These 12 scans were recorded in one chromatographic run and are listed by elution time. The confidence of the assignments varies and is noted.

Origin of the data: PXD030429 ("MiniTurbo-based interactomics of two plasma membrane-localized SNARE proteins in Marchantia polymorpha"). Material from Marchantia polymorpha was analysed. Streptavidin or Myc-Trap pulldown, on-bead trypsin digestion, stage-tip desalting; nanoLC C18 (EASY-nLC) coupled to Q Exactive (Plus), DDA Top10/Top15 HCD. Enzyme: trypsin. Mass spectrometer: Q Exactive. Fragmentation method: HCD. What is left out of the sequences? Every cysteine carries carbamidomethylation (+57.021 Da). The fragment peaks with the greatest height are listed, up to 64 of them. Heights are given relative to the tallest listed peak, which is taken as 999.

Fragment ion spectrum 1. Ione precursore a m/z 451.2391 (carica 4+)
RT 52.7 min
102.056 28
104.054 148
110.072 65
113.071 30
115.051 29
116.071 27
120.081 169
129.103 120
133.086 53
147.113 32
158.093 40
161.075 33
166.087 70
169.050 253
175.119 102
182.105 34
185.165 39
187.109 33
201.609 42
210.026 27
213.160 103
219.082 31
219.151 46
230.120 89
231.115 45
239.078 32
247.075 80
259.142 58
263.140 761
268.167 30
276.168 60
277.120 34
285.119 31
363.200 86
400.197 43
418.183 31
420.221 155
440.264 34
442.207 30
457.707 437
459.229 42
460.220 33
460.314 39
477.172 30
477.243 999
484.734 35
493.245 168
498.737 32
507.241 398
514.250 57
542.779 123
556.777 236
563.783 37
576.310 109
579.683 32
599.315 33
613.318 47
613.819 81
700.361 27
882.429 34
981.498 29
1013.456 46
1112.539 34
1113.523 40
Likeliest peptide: MDKSSIHDVVLVGGSTR as its M+1 isotope
Assignment confidence: 99%
Competing matches: nothing close
Fragment assignments: imm(M) 104.054, imm(H) 110.072, GG internal 115.051, y1-NH3 158.093, y1 175.119, y3++ 182.105, VL-CO internal 185.165, y4-H2O++ 201.609, VL internal 213.160, a2 219.082, y5-H2O++ 230.120, b2 247.075, y2-NH3 259.142, y2 276.168, y3 363.200, b7++ 400.197, y4 420.221, b8++ 457.707, y5-H2O 459.229, y5-NH3 460.220, y5 477.243, b9++ 507.241, b10++ 556.777, y6 576.310, b11++ 613.318, b11++ isotope 613.819, b10 1112.539

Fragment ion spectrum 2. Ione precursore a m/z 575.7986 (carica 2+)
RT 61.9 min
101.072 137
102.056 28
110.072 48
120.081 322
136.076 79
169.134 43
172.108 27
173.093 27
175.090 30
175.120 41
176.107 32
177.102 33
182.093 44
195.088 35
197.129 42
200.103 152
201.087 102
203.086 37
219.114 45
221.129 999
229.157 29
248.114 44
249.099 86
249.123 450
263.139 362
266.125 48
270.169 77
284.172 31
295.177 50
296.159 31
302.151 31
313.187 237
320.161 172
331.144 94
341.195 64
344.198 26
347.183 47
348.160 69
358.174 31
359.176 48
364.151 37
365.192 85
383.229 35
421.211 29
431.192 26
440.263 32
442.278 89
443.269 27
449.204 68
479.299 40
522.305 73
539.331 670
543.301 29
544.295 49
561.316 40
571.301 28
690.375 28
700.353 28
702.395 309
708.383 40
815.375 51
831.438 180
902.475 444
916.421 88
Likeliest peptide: TFAEYPPLGR
Assignment confidence: 99%
Competing matches: nothing close
Fragment assignments: imm(E) 102.056, imm(F) 120.081, imm(Y) 136.076, AE-CO internal 173.093, y1 175.120, AE internal 201.087, FA internal 219.114, a2 221.129, b2 249.123, y5++ 270.169, b3-H2O 302.151, b3 320.161, YPP internal 358.174, AEY internal 364.151, a4 421.211, b4-H2O 431.192, y4 442.278, b4 449.204, y5-NH3 522.305, y5 539.331, y6 702.395, y7 831.438, y8 902.475

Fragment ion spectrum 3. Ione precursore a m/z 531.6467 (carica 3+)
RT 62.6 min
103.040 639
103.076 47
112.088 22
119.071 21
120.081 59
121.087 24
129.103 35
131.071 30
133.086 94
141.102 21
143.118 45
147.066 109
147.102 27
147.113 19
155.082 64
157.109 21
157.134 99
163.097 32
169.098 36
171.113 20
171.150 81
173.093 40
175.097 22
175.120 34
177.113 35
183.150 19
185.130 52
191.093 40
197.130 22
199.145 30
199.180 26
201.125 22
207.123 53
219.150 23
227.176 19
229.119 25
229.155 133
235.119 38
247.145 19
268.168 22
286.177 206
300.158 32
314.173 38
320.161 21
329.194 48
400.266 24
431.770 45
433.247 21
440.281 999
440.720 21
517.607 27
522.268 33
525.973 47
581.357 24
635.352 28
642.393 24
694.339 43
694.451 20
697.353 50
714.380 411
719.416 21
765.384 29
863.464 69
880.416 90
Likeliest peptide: unidentified

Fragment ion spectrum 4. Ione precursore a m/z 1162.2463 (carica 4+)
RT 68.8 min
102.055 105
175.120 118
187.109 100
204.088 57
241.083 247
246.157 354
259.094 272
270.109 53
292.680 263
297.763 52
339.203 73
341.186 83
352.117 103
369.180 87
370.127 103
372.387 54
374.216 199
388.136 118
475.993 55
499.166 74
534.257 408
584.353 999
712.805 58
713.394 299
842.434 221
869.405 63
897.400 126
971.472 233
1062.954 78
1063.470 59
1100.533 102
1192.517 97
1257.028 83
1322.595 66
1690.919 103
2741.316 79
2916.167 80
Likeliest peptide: VLKEEDKHEEELEEEEEEEEEEEEEEEEEEEEPLQAR as its M+2 isotope
Assignment confidence: 90%
Competing matches: nothing close
Fragment assignments: imm(E) 102.055, y1 175.120, EE-H2O internal 241.083, y2 246.157, EE internal 259.094, y5++ 292.680, PLQ internal 339.203, EEE-H2O internal 370.127, y3 374.216, EEE internal 388.136, y5 584.353, y6 713.394, y7 842.434, b14++ 869.405, y8 971.472, y9 1100.533

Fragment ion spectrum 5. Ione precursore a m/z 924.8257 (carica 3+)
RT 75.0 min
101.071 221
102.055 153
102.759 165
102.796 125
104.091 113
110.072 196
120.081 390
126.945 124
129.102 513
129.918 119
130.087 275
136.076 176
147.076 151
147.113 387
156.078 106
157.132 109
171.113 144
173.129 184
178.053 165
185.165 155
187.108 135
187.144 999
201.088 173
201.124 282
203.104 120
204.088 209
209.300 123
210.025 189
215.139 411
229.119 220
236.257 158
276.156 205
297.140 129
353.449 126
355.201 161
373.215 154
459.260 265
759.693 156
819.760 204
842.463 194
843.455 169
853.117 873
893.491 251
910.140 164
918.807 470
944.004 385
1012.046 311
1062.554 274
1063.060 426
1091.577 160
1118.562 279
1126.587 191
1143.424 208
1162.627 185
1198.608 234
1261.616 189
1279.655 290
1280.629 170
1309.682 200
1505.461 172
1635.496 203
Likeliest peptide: TITGFQTHTTPVLLATGDRAELATEK as its M+1 isotope
Assignment confidence: 90%
Competing matches: nothing close
Fragment assignments: imm(Q) 101.071, imm(E) 102.055, imm(H) 110.072, imm(F) 120.081, y1-H2O 129.102, y1-NH3 130.087, y1 147.113, a2 187.144, b2 215.139, y2 276.156, b4-H2O 355.201, b4 373.215, y8++ 459.260, y16++ 842.463, y24+++ 853.117, parent-NH3+++ 918.807, y19++ 1012.046, y20++ 1062.554, y20++ isotope 1063.060, y21++ 1126.587, b22++ 1162.627, y12 1261.616

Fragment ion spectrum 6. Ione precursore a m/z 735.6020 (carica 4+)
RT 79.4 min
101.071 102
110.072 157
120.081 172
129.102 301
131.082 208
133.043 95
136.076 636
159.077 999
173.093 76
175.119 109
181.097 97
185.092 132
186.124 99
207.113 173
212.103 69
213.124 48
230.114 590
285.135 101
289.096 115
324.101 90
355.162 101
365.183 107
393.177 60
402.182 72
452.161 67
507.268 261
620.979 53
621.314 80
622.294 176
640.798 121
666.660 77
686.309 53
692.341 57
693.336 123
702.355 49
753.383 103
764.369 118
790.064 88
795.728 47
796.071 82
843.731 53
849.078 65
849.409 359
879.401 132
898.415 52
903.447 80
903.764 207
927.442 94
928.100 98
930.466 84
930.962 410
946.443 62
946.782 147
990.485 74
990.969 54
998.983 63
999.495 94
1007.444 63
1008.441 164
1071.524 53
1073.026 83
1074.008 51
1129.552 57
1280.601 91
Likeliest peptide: TGAYCQLFHPEQLISGKEDAAN(deam)NFAR as its M+1 isotope
Assignment confidence: 90%
Competing matches: nothing close
Fragment assignments: imm(Q) 101.071, imm(H) 110.072, imm(F) 120.081, a2 131.082, imm(C(cam)) 133.043, imm(Y) 136.076, b2 159.077, y1 175.119, GK internal 186.124, b3-H2O 212.103, b3 230.114, FH internal 285.135, CQ internal 289.096, YC internal 324.101, PEQ internal 355.162, a4 365.183, b4 393.177, CQL internal 402.182, YCQ internal 452.161, y4 507.268, y17+++ 620.979, y17+++ isotope 621.314, y5 622.294, y12++ 640.798, y18+++ 666.660, y6 693.336, y20+++ 753.383, y7 764.369, y21+++ 796.071, y22+++ 849.409, y8 879.401, b24+++ 898.415, y23+++ 903.764, y24+++ 927.442, y17++ 930.962, y25+++ 946.443, y25+++ isotope 946.782, y18-H2O++ 990.485, y18-NH3++ 990.969, y18++ 999.495, y9 1008.441, y19++ 1073.026, y20++ 1129.552, y12 1280.601

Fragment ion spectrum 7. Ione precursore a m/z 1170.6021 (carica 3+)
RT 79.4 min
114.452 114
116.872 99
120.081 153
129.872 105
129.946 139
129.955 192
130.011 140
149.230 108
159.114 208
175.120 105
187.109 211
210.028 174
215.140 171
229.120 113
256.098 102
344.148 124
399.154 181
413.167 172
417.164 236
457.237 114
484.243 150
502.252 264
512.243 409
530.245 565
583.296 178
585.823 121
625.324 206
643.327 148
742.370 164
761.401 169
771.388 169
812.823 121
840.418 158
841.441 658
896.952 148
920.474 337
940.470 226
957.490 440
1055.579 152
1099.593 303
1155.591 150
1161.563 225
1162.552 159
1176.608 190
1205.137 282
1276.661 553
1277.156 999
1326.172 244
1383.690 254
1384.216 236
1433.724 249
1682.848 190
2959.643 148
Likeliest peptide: SVDDLITNVGSGGGGAVAVSAPSAGGAAAPAAVEKVEEK as its M+1 isotope
Assignment confidence: 90%
Competing matches: nothing close
Fragment assignments: a2 159.114, b2 187.109, IT internal 215.140, b4-H2O 399.154, b4 417.164, a5 502.252, b5-H2O 512.243, b5 530.245, y11++ 585.823, b6-H2O 625.324, b6 643.327, y6 761.401, b8-H2O 840.418, y18++ 841.441, y20++ 920.474, b9-NH3 940.470, b9 957.490, y10 1099.593, y30++ 1276.661, y30++ isotope 1277.156, y31++ 1326.172, y33++ 1433.724

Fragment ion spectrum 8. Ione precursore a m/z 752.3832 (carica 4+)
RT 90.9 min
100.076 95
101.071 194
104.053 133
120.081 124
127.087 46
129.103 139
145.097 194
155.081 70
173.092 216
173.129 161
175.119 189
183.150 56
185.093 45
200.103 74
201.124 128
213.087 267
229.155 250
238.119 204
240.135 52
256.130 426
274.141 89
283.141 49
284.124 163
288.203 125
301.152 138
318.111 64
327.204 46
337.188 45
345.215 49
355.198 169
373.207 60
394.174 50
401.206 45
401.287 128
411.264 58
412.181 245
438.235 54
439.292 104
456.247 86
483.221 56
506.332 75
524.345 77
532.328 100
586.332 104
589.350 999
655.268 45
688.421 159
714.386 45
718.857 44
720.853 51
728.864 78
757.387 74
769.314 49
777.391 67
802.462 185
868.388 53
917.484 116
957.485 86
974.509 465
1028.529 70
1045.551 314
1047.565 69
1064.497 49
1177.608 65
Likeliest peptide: ATTVTGLEMFQKELPDAQAGDNVGMLLR as its M+1 isotope
Assignment confidence: 99%
Competing matches: nothing close
Fragment assignments: imm(Q) 101.071, imm(M) 104.053, imm(F) 120.081, a2 145.097, b2-H2O 155.081, b2 173.092, TV-CO internal 173.129, y1 175.119, PD-CO internal 185.093, AQ internal 200.103, TV internal 201.124, PD internal 213.087, b3-H2O 256.130, b3 274.141, PDA internal 284.124, y2 288.203, a4 345.215, b4-H2O 355.198, b4 373.207, TGLE internal 401.206, y3 401.287, PDAQ internal 412.181, b5-H2O 456.247, PDAQA internal 483.221, y4 532.328, y5 589.350, y6 688.421, b13++ 718.857, y14++ 728.864, y7 802.462, y8 917.484, y9-NH3 957.485, y9 974.509, y10-NH3 1028.529, y10 1045.551

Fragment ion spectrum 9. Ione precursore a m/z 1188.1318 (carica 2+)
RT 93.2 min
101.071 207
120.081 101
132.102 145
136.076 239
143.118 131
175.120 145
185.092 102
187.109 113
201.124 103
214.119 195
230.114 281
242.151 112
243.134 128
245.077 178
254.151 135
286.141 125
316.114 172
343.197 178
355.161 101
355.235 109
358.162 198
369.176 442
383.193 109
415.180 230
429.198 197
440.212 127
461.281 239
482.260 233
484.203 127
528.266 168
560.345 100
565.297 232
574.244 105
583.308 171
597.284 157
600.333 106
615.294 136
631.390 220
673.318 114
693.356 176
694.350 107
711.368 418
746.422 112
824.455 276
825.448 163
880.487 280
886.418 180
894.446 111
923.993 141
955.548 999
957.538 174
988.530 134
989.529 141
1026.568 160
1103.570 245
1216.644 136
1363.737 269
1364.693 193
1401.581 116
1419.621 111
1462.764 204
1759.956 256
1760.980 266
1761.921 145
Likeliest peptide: VADELSPSIVFIDEIDAVGTKR as its M+1 isotope
Assignment confidence: 99%
Competing matches: nothing close
Fragment assignments: imm(F) 120.081, a2 143.118, y1 175.120, b3 286.141, ADE internal 316.114, DEL internal 358.162, b4 415.180, ADEL internal 429.198, y4 461.281, b5 528.266, y5 560.345, b6-H2O 597.284, b6 615.294, y6 631.390, b7-H2O 694.350, y7 746.422, y16++ 880.487, b9-H2O 894.446, y17++ 923.993, y9 988.530, y9 isotope 989.529, y10 1103.570, y11 1216.644, y12 1363.737, y13 1462.764, y16 1759.956

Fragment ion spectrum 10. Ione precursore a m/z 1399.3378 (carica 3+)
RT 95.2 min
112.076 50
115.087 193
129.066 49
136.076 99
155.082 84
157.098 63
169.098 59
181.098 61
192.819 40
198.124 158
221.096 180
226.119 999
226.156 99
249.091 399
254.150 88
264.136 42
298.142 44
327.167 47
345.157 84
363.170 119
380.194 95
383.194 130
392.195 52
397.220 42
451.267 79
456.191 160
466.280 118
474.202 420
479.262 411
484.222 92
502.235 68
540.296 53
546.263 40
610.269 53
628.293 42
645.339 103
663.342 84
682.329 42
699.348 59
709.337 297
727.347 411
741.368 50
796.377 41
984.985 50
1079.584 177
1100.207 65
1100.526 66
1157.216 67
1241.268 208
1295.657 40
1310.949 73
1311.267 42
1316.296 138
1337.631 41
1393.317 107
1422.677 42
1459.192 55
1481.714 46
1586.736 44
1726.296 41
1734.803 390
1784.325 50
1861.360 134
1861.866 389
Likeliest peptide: M(ox)TPQPGVPAEEAGAAVAAESSTGTWTTVWTDGLTNLDRYK as its M+1 isotope
Assignment confidence: 60%
Competing matches: another sequence or form, probability 40%
Fragment assignments: imm(Y) 136.076, a2 221.096, b2 249.091, PGV internal 254.150, PAE internal 298.142, TPQ internal 327.167, GTW internal 345.157, PQPG internal 380.194, b4-H2O 456.191, y3 466.280, b4 474.202, PQPGV internal 479.262, y9++ 540.296, b6-H2O 610.269, b7-CH4SO 663.342, a7 699.348, b7-H2O 709.337, b7 727.347, y12++ 741.368, y16++ 984.985, y9 1079.584, y11 1295.657, parent-NH3+++ 1393.317, y12 1481.714, y33-NH3++ 1726.296, y33++ 1734.803

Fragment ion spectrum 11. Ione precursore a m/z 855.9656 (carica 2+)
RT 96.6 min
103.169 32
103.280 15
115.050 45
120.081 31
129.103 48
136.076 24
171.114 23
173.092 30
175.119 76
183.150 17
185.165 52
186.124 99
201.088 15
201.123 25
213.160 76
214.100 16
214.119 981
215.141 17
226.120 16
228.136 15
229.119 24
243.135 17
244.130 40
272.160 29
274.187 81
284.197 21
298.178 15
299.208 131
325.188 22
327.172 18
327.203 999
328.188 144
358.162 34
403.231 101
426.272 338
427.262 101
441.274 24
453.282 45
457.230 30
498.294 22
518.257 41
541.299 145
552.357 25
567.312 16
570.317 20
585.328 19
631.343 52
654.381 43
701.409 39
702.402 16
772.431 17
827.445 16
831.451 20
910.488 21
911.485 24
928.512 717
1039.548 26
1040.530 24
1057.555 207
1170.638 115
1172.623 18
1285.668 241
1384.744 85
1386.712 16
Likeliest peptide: (carb)-AVLVDLEPTVIDEVR
Assignment confidence: 90%
Competing matches: nothing close
Fragment assignments: b1 115.050, y1 175.119, VL-CO internal 185.165, a2 186.124, TV internal 201.123, VL internal 213.160, b2 214.119, LE-CO internal 215.141, DL internal 229.119, LE internal 243.135, y2 274.187, PTV internal 298.178, a3 299.208, b3 327.203, LVD internal 328.188, DLE internal 358.162, y3 403.231, b4 426.272, LVDL internal 441.274, VDLE internal 457.230, y4 518.257, b5 541.299, y5 631.343, b6 654.381, y7 831.451, y8-NH3 911.485, y8 928.512, y9-H2O 1039.548, y9-NH3 1040.530, y9 1057.555, y10 1170.638, y11 1285.668, y12 1384.744

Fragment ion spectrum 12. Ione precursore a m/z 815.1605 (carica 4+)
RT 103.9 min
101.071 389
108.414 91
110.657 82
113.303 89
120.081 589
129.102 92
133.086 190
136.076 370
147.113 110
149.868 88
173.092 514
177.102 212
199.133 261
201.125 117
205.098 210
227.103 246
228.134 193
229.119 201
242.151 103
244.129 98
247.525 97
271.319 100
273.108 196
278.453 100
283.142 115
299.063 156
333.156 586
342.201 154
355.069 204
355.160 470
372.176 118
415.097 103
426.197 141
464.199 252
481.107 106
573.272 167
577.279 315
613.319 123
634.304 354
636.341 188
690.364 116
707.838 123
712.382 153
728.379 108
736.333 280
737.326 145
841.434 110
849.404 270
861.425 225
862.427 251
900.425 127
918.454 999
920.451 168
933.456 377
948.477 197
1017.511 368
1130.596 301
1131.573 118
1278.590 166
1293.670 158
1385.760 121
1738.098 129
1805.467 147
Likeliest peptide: GFQMILSGELDSLPEQAFYLVGNIDEATAK as its M+1 isotope
Assignment confidence: 90%
Competing matches: nothing close
Fragment assignments: imm(Q) 101.071, imm(F) 120.081, y1-H2O 129.102, imm(Y) 136.076, y1 147.113, AT internal 173.092, a2 177.102, y2-NH3 201.125, b2 205.098, PE internal 227.103, NI internal 228.134, LD internal 229.119, ATA internal 244.129, b3 333.156, PEQ internal 355.160, PEQA internal 426.197, b4 464.199, b5 577.279, y6 634.304, b6 690.364, PEQAFY internal 736.333, y8 861.425, y8 isotope 862.427, y9 918.454, y17++ 933.456, y10 1017.511, y11 1130.596, b12 1278.590, y12 1293.670